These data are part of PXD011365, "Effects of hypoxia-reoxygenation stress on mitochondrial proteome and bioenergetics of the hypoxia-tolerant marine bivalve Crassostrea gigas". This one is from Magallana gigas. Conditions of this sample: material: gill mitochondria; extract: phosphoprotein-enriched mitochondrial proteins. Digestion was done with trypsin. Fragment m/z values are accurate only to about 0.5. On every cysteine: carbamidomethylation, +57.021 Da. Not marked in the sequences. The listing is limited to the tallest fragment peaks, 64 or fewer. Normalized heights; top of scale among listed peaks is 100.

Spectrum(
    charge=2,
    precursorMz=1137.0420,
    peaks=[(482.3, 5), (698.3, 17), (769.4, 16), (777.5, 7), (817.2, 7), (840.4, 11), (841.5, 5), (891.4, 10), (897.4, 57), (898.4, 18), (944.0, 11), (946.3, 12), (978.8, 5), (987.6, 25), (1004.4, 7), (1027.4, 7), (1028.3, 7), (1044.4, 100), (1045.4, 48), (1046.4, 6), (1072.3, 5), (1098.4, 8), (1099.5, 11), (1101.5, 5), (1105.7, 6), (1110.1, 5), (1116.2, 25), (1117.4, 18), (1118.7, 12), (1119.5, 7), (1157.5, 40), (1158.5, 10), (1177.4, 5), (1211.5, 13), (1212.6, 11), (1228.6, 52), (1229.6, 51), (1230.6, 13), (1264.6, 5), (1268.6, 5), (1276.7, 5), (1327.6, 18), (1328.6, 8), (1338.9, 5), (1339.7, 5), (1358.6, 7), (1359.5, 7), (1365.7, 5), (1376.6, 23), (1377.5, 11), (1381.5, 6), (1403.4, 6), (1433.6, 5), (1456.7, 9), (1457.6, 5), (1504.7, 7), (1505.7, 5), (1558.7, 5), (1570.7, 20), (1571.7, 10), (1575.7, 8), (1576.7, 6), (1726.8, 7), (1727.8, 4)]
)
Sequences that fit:
#1 DAISCGVNEVAIFGAASETFSK | firm
Molecular formula: C98H153N25O35S; Monoisotopic mass: 2272.0682 Da; Precursor mass error: +0.6 ppm; Bond coverage: 14 of 21; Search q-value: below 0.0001; Residues the ladder does not order: D1-I3, G6-V7, S17-E18, T19-K22
Peak assignments:
y4 482.3
y6 698.3
y7 769.4
b8 817.2
y8 840.4
y8 iso1 841.5
y9 897.4
y9 iso1 898.4
y18++ 944.0
b9 946.3
y19++ 987.6
b10-H2O 1027.4
y10 1044.4
b11-H2O 1098.4
b11-NH3 1099.5
y11 1157.5
y11 iso1 1158.5
b12-H2O or y12-NH3 1211.5
y12 1228.6
y13 1327.6
y13 iso1 1328.6
b13-H2O 1358.6
b13-NH3 1359.5
b13 1376.6
b13 iso1 1377.5
b14 1433.6
y14 1456.7
y14 iso1 1457.6
b15 1504.7
b15 iso1 1505.7
b16-NH3 1558.7
y15 1570.7
y15 iso1 1571.7
b16 1575.7
b16 iso1 1576.7
y17 1726.8
y17 iso1 1727.8